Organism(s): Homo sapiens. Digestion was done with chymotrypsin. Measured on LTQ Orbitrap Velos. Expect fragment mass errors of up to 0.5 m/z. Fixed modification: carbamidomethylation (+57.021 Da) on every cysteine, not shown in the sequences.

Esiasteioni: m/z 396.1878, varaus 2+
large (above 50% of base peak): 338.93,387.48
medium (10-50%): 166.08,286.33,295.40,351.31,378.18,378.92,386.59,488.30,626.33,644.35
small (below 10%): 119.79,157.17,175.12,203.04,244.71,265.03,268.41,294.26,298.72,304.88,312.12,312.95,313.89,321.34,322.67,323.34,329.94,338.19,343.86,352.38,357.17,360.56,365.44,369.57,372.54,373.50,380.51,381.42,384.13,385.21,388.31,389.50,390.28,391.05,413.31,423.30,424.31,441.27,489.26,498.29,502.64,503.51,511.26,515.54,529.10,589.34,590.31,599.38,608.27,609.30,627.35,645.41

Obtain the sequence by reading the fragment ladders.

The 2+ precursor ion, m/z 396.1878, has neutral mass 790.361 Da.

y ions in order from the C-terminus, measured from water plus a proton (19.018):
y1 166.08: +147.06 = F
y2 294.26: +128.18 = K/Q
y3 351.31: +57.05 = G
y4 488.30: +136.99 = H
y5 589.34: +101.04 = T
Last y -> MH+ (whole peptide): 202.03 = a gap that could be A + M, or D + S, or T + T

b fragments, read from the N-terminus, starting with one proton (1.007):
b2 203.04: +202.03 = a gap that could be A + M, or D + S, or T + T
b4 441.27: +238.23 = a gap that could be H + T
b5 498.29: +57.02 = G
b6 626.33: +128.04 = K/Q
Delta mass, final b ion to full peptide (MH+ minus water): 147.03 = F

The steps fix (202.03 Da)THG(K/Q)F, where a mass stands for residues that they leave open.

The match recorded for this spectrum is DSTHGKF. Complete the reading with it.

Gap 202.03 -> DS (202.059)
Calculated mass 790.361 Da; observed 790.361 Da.

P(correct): 99%
Marked peaks: 166.08 y1, 175.12 a2, 203.04 b2, 286.33 y5-18(2+) or b3-18, 294.26 y2, 295.40 y5(2+), 338.93 y6(2+), 351.31 y3, 352.38 y3 13C, 387.48 precursor-18(2+), 441.27 b4, 488.30 y4, 489.26 y4 13C, 498.29 b5, 589.34 y5, 590.31 y5 13C, 608.27 b6-18, 626.33 b6, 627.35 b6 13C